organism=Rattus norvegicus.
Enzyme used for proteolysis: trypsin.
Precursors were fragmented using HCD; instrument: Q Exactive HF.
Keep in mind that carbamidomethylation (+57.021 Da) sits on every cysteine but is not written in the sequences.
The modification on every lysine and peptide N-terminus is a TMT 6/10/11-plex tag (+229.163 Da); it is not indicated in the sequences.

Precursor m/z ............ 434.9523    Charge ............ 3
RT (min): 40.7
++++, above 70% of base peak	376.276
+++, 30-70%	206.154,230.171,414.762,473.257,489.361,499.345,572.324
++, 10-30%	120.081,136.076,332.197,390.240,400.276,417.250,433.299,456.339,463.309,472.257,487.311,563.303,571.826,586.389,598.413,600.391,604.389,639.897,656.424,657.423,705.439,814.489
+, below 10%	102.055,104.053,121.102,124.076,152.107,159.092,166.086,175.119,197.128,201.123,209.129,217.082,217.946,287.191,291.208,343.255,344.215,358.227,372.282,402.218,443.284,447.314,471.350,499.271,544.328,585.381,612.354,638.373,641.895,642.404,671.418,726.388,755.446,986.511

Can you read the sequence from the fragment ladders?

Precursor record: m/z 434.9523 | charge 3+ | neutral mass 1301.835 Da.

The y ions, taken from the C-terminus, build up from water plus a proton (19.018):
y1 376.276: +357.258 = K(+229.16)
y2 489.361: +113.085 = L/I
y3 604.389: +115.028 = D
y4 705.439: +101.050 = T
Remaining mass between the last y ion and MH+: 597.40 = a gap, not read here

b ions: N-terminus first, starting mass one proton (1.007):
b1 287.191: +286.184 = G with the terminal +229.16
b2 400.276: +113.085 = L/I
b3 499.345: +99.069 = V
b4 598.413: +99.068 = V
b6 814.489: +216.076 = a gap (could be D + T, or E + S, in either order)
From: last b ion; to: whole peptide (MH+ - H2O); difference: 470.34 = a gap (could be K(+229.16) + L/I, in either order)

Matched to GLVVTDIK, 1301.832 Da calc. The steps do not tell L from I, so the letters chosen there are not shown by the ladders.

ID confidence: 0.99
Annotated peaks: 376.276 [y1]; 489.361 [y2]; 604.389 [y3]; 705.439 [y4]; 287.191 [b1]; 400.276 [b2]; 499.345 [b3]; 598.413 [b4]; 814.489 [b6]; 344.215 [y4-H2O(2+)]; 443.284 [y6-H2O(2+)]; 372.282 [a2]; 471.350 [a3]; 230.171 [cleaved tag]